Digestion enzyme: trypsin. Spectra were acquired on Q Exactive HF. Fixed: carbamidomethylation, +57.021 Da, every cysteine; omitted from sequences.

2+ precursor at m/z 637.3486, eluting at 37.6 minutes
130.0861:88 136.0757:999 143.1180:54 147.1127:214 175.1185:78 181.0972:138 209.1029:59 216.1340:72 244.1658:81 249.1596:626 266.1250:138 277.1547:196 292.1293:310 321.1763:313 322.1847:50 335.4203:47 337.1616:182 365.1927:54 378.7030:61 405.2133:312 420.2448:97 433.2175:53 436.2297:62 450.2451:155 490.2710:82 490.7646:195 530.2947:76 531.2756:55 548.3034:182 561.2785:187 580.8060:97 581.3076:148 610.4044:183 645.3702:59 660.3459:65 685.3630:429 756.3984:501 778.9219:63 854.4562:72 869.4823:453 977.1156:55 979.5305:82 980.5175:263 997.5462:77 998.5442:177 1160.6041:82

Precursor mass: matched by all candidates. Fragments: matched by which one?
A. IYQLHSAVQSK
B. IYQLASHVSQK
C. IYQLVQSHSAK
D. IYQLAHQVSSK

IYQLAHQVSSK, choice D. Totals of matched b and y ions: 9 for A, 10 for B, 9 for C and 14 for D.

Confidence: 0.99
Explained peaks: 136.0757 is imm(Y), 249.1596 is a2, 756.3984 is y7, 869.4823 is y8, 685.3630 is y6, 321.1763 is y3, 405.2133 is b3, 292.1293 is YQ internal, 980.5175 is y9-NH3, 147.1127 is y1, 277.1547 is b2, 490.7646 is y9-NH3^2, 548.3034 is y5, 337.1616 is AHQ internal, 450.2451 is QLAH internal, 266.1250 is HQ internal, 580.8060 is y10^2, 420.2448 is y4, 130.0861 is y1-NH3, 490.2710 is y9-H2O^2, 979.5305 is y9-H2O, 1160.6041 is y10, 997.5462 is y9, 530.2947 is y5-H2O, 216.1340 is y2-H2O, 854.4562 is b7, 436.2297 is AHQV internal, 378.7030 is y7^2, 209.1029 is AH internal, 531.2756 is y5-NH3, 365.1927 is HQV internal, 322.1847 is LAH internal